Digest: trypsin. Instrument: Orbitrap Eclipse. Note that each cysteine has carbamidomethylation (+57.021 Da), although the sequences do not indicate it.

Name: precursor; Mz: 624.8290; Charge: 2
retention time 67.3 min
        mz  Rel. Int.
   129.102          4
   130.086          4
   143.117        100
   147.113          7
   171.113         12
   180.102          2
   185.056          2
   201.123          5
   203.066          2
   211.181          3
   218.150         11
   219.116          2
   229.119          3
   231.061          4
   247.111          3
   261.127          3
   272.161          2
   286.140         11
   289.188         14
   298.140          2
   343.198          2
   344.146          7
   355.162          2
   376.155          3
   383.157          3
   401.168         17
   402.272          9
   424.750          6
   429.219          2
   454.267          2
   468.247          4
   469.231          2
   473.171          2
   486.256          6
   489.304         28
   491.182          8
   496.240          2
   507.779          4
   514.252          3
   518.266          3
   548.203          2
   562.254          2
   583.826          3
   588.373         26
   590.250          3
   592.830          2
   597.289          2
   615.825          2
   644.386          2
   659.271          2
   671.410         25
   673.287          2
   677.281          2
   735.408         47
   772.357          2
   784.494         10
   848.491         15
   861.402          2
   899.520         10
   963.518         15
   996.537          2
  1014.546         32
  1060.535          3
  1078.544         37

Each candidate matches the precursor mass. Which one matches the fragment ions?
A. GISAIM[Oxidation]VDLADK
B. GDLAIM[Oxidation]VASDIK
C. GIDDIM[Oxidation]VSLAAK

C: GIDDIM[Oxidation]VSLAAK.

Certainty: very high, 99%
Annotation: 129.102 y1-H2O, 130.086 y1-NH3, 143.117 a2, 147.113 y1, 171.113 b2, 201.123 y2-NH3, 203.066 internal DD-CO, 218.150 y2, 219.116 internal M[Oxidation]V-CO, 229.119 internal ID, 231.061 internal DD, 247.111 internal M[Oxidation]V, 261.127 internal IM[Oxidation], 272.161 y3-NH3, 286.140 b3, 289.188 y3, 343.198 internal SLAA, 344.146 internal IDD, 376.155 internal DIM[Oxidation], 383.157 b4-H2O, 401.168 b4, 402.272 y4, 424.750 y8 2+, 486.256 a5, 489.304 y5, 491.182 internal DDIM[Oxidation], 496.240 b5-H2O, 514.252 b5, 588.373 y6, 592.830 prec-CH4SO 2+, 597.289 b6-CH4SO, 615.825 prec-H2O 2+, 671.410 y7-CH4SO, 735.408 y7, 784.494 y8-CH4SO, 848.491 y8, 899.520 y9-CH4SO, 963.518 y9, 1014.546 y10-CH4SO, 1060.535 y10-H2O, 1078.544 y10